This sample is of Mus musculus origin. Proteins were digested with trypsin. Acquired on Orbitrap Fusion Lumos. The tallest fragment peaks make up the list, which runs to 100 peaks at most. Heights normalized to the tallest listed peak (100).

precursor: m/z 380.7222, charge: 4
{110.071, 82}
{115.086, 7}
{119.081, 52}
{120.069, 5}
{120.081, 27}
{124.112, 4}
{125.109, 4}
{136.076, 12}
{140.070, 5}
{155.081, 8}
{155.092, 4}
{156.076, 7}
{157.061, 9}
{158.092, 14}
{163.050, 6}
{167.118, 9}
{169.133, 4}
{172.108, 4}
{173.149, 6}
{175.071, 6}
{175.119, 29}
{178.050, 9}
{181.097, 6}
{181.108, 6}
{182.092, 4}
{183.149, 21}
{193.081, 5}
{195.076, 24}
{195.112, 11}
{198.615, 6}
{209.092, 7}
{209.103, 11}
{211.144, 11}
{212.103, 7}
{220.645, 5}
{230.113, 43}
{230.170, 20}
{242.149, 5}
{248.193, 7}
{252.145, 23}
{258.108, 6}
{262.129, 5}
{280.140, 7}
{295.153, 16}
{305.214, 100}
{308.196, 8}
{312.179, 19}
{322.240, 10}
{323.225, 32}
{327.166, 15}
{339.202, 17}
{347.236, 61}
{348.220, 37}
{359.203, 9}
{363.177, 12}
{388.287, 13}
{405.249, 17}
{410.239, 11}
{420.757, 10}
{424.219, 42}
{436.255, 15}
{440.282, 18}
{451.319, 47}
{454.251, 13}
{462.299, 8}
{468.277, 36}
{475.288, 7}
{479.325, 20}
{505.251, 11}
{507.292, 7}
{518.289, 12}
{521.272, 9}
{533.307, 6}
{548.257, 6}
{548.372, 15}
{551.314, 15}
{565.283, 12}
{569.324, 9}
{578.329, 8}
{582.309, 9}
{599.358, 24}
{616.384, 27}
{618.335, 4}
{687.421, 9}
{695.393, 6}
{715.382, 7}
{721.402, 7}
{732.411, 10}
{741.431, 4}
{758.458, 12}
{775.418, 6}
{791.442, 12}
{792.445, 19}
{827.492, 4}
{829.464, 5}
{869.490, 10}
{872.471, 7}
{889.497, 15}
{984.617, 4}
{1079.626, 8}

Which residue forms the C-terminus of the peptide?
That is arginine (R).

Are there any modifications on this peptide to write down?
Yes; a TMTpro tag on the N-terminus.

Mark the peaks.
110.071 Imm-H | 158.092 y1-NH3 | 175.119 y1 | 295.153 y2-NH3 | 305.214 cleaved tag | 312.179 y2 | 454.251 y4 | 507.292 parent+++ | 565.283 y5-NH3 | 582.309 y5 | 695.393 y6 | 775.418 y7-NH3 | 792.445 y7 | 872.471 y8-NH3 | 889.497 y8

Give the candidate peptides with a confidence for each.
(tmtpro)-TQPPPLQAAHR, near certain, 99%